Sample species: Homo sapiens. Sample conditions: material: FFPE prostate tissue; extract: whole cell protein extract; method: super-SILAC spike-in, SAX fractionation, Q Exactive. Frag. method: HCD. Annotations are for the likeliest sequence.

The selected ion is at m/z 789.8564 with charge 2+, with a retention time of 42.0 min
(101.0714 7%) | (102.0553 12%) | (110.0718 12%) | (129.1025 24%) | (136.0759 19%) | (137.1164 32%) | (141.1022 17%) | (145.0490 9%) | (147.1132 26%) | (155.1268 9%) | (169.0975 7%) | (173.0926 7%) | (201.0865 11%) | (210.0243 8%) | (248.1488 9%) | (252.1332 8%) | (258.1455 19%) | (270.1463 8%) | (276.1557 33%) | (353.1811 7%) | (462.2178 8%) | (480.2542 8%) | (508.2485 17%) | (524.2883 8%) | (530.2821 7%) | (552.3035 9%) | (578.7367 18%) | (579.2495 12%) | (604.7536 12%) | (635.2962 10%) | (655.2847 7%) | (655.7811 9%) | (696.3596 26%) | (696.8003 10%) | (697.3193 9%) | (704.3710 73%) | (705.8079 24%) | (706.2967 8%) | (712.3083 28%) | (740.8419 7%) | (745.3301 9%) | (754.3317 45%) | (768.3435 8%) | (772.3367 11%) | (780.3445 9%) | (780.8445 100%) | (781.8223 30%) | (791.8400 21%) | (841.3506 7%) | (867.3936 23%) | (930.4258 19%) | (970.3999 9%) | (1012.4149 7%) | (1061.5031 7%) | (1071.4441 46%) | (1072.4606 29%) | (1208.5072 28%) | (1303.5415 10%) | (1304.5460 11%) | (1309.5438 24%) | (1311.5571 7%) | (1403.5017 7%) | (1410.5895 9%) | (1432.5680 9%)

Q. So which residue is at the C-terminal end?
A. K, that is, lysine.

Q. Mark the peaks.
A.
- E immonium, 102.0553
- H immonium, 110.0718
- y1-H2O, 129.1025
- Y immonium, 136.0759
- a2, 141.1022
- y1, 147.1132
- b2, 169.0975
- b3-H2O, 252.1332
- y2-H2O, 258.1455
- b3, 270.1463
- y2, 276.1557
- b4-H2O, 353.1811
- y4, 462.2178
- a5, 480.2542
- b5, 508.2485
- y10++, 604.7536
- y11++, 655.2847
- y11++ isotope, 655.7811
- y12-H2O++, 696.8003
- y12++, 705.8079
- y6, 712.3083
- y13-H2O++, 745.3301
- y13++, 754.3317
- parent-H2O++, 780.8445
- y7, 841.3506
- b8, 867.3936
- y8, 970.3999
- y9, 1071.4441
- y10, 1208.5072
- b12, 1303.5415
- b12 isotope, 1304.5460
- y11, 1309.5438
- y12, 1410.5895
- b13, 1432.5680

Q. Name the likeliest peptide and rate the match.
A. APTTHTEEYSGEEK
How sure: fairly high, 90%

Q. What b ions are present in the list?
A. b2, b3, b5, b8, b12 and b13.

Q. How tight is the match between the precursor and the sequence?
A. The calculated m/z comes out at 789.8495, for an error of +8.7 ppm.

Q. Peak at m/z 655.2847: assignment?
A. Ion: y11++. m/z: 655.2847. Corresponds to the last 11 residues (THTEEYSGEEK), charge 2+.

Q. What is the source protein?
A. Protein arginine N-methyltransferase 5 (PRMT5, O14744), residues 171 to 184.